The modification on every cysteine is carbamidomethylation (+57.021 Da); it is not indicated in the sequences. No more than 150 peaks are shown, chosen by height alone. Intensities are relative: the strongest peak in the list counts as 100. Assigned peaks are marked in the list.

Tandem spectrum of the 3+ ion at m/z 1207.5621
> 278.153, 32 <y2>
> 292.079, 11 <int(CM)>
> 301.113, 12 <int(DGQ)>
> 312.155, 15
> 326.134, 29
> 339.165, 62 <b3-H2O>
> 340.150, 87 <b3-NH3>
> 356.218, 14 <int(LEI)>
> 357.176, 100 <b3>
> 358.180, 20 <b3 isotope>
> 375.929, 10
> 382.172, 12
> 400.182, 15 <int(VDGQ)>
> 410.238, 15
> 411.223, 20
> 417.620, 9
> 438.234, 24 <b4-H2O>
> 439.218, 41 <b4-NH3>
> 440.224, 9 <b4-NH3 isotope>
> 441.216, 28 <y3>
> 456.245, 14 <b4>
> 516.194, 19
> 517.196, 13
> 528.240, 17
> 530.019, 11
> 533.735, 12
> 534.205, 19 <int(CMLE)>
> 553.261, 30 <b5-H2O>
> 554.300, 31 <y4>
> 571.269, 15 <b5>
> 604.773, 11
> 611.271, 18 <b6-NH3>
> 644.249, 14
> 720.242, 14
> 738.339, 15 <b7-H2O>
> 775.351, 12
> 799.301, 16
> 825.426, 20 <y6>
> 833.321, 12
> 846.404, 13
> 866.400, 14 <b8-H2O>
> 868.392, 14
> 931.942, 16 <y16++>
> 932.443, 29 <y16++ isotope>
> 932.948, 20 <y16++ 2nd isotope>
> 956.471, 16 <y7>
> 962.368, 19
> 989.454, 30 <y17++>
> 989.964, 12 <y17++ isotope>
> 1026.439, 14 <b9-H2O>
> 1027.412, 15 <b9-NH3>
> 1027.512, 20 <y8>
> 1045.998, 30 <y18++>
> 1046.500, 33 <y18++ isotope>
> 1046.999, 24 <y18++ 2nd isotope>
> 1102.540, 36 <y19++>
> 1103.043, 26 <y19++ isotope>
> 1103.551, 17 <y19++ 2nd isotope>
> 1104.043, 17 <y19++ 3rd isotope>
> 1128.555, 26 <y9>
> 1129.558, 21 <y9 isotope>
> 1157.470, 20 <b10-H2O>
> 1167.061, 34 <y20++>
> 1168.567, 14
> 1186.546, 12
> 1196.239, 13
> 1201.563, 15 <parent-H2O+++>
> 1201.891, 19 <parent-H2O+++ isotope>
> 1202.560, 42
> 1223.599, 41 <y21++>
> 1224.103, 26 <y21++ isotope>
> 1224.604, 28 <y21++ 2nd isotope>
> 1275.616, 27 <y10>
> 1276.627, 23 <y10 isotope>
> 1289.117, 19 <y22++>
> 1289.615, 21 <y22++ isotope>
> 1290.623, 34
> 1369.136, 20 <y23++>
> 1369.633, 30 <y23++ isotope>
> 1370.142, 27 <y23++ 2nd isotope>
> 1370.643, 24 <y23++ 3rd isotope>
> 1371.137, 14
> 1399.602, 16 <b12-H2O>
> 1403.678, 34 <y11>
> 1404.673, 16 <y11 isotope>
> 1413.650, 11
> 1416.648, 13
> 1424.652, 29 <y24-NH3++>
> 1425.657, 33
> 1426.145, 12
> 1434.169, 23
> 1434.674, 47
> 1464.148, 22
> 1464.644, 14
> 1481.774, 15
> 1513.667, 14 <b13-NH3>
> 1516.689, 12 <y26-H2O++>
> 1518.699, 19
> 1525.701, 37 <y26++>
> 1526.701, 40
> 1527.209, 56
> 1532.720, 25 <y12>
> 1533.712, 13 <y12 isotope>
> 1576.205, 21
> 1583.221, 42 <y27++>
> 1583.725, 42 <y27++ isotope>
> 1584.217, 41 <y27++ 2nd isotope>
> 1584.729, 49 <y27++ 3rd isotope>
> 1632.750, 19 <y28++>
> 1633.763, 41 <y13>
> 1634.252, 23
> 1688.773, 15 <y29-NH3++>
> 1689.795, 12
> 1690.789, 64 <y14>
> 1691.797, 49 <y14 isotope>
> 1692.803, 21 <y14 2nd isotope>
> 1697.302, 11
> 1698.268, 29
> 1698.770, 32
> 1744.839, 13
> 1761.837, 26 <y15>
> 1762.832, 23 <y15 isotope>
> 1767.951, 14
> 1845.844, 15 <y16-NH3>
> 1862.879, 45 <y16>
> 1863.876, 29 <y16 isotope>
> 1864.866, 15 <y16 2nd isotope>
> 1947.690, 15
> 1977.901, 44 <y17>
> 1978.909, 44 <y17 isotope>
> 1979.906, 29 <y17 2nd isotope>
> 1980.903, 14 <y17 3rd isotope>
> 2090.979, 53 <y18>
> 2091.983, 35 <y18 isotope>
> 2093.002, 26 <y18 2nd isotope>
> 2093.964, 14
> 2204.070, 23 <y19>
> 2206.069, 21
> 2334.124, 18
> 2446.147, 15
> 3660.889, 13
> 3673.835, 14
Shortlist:
- QVEVDGQQCMLEILDTAGTEQFTAMRDLYMK - 99%
Modifications: only the fixed ones
Calculated monoisotopic mass: 3619.6667 Da
Mass error: -0.6 ppm
Explained intensity: 71%
Cleavages seen: 24 of 30
Neutral mass: 3619.664 Da

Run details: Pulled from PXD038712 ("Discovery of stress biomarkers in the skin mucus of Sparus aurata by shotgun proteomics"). In terms of species, the sample is from Sparus aurata. Recorded for this sample: material: skin mucus; treatment: hypoxia. The proteins underwent trypsin digestion. Tandem mass spectra were obtained on Q Exactive.